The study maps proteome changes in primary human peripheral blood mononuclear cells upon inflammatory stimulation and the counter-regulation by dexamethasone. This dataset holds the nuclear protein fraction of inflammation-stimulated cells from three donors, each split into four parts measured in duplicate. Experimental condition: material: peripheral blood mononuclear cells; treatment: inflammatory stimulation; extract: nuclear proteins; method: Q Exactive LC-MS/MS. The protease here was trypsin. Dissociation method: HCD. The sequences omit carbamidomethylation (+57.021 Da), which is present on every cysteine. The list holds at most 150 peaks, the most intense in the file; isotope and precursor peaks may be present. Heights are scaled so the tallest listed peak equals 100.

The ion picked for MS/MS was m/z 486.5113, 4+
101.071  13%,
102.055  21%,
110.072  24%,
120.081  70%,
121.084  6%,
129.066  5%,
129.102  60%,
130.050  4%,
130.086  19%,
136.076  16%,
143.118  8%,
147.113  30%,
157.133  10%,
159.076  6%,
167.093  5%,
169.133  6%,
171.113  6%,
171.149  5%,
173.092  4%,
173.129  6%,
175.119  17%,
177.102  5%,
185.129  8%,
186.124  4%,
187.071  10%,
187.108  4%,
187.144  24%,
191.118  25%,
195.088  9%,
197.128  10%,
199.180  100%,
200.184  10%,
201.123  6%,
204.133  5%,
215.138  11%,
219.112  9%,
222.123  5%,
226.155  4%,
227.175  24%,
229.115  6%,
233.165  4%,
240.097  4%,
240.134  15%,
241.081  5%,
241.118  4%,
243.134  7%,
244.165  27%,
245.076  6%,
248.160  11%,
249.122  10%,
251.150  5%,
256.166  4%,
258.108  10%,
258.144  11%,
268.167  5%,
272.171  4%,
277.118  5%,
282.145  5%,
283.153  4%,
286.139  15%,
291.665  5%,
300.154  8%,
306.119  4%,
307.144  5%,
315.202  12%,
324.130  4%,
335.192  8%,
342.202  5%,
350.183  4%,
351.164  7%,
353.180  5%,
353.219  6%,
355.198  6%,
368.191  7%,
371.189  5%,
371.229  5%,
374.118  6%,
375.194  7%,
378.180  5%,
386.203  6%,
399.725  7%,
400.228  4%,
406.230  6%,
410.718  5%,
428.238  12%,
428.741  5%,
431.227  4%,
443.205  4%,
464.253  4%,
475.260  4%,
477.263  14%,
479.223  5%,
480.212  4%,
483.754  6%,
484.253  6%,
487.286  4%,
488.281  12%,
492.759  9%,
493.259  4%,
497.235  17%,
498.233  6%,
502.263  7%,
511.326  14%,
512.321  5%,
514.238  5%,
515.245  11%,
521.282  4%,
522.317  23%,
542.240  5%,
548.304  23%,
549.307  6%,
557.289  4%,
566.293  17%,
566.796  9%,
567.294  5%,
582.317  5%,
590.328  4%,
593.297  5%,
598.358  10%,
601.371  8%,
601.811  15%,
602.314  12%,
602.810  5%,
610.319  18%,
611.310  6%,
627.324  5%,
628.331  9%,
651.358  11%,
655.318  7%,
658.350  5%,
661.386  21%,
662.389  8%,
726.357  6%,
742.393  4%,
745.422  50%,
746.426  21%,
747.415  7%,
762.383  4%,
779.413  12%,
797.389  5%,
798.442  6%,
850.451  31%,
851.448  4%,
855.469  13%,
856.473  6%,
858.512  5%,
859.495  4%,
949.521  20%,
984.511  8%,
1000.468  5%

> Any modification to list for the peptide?
None to report.

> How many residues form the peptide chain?
18 residues long.

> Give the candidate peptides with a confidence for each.
EKQEILAFEGHLAAASTK, probability 99%

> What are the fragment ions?
immonium Q = 101.071 | a1 = 102.055 | immonium H = 110.072 | immonium F = 120.081 | immonium F+i = 121.084 | y1-18 = 129.102 | y1-17 = 130.086 | y1 = 147.113 | b2-18 = 240.134 | b2-17 = 241.118 | y2 = 248.160 | b4-18^2 = 249.122 | int. LAA = 256.166 | b2 = 258.144 | int. EGH-18 = 306.119 | int. EGH = 324.130 | y3 = 335.192 | int. QEI-18 = 353.180 | b3-18 = 368.191 | int. QEI = 371.189 | b3 = 386.203 | y8^2 = 399.725 | y8^2+i = 400.228 | y4 = 406.230 | y9^2 = 428.238 | y9^2+i = 428.741 | y5 = 477.263 | y10-18^2 = 483.754 | y10-18^2+i = 484.253 | y10^2 = 492.759 | y10^2+i = 493.259 | b4-18 = 497.235 | b4 = 515.245 | y6 = 548.304 | y6+i = 549.307 | y11-18^2 = 557.289 | y11^2 = 566.293 | y11^2+i = 566.796 | y11^2+2i = 567.294 | y12-17^2 = 593.297 | y12^2 = 601.811 | y12^2+i = 602.314 | y12^2+2i = 602.810 | b5-18 = 610.319 | b5 = 628.331 | y13^2 = 658.350 | y7 = 661.386 | y7+i = 662.389 | y15^2 = 779.413 | y8 = 798.442 | y9 = 855.469 | y9+i = 856.473 | y10 = 984.511

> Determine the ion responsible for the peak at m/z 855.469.
m/z 855.469: y9, the last 9 residues (GHLAAASTK), charge 1+.

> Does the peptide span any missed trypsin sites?
Count: 1. Location: after K2.

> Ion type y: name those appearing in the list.
y1, y2, y3, y4, y5, y6, y7, y8, y9, y10, y11, y12, y13 and y15.

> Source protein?
Integrator complex subunit 1 (INTS1, Q8N201), residues 802 to 819.